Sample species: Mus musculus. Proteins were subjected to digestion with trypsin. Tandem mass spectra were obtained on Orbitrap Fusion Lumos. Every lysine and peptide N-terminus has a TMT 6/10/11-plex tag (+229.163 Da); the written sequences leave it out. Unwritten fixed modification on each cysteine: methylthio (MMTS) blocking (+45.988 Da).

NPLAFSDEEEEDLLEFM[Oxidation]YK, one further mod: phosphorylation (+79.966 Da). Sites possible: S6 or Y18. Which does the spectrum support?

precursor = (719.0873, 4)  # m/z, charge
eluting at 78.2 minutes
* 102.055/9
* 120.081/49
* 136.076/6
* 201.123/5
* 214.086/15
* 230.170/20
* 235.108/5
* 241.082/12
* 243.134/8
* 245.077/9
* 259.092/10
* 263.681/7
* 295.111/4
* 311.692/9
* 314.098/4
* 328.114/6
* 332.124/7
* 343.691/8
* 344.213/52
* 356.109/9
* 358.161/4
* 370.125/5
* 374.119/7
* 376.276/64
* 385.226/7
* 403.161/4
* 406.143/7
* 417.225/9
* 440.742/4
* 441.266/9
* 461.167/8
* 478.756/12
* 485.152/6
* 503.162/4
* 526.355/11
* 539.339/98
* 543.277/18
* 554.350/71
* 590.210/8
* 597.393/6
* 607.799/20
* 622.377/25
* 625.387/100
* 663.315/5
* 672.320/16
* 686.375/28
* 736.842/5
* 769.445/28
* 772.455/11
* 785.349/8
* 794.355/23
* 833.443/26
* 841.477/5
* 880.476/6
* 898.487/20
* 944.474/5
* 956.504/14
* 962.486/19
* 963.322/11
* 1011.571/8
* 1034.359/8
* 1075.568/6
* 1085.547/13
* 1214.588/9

Site: S6. Peptide: NPLAFS[Phospho]DEEEEDLLEFM[Oxidation]YK. y2 at 539.339, y3 at 686.375 and y4 at 833.443 will fit S6 but will not fit Y18.

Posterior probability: 0.99
Identified fragments: 102.055 -> immonium E, 120.081 -> immonium F, 136.076 -> immonium Y, 230.170 -> tag ion, 241.082 -> internal-EE-18, 243.134 -> internal-LE, 245.077 -> internal-DE, 259.092 -> internal-EE, 295.111 -> internal-FM[Oxidation], 311.692 -> y3-64^2, 343.691 -> y3^2, 344.213 -> b1, 356.109 -> internal-DEE-18, 358.161 -> internal-EDL, 374.119 -> internal-DEE, 376.276 -> y1, 385.226 -> y4-64^2, 417.225 -> y4^2, 441.266 -> b2, 503.162 -> internal-DEEE, 526.355 -> a3, 539.339 -> y2, 554.350 -> b3, 597.393 -> a4, 622.377 -> y3-64, 625.387 -> b4, 686.375 -> y3, 769.445 -> y4-64, 772.455 -> b5, 833.443 -> y4, 841.477 -> b6-98, 898.487 -> y5-64, 944.474 -> y5-18, 956.504 -> b7-98, 962.486 -> y5, 1011.571 -> y6-64, 1075.568 -> y6, 1085.547 -> b8-98, 1214.588 -> b9-98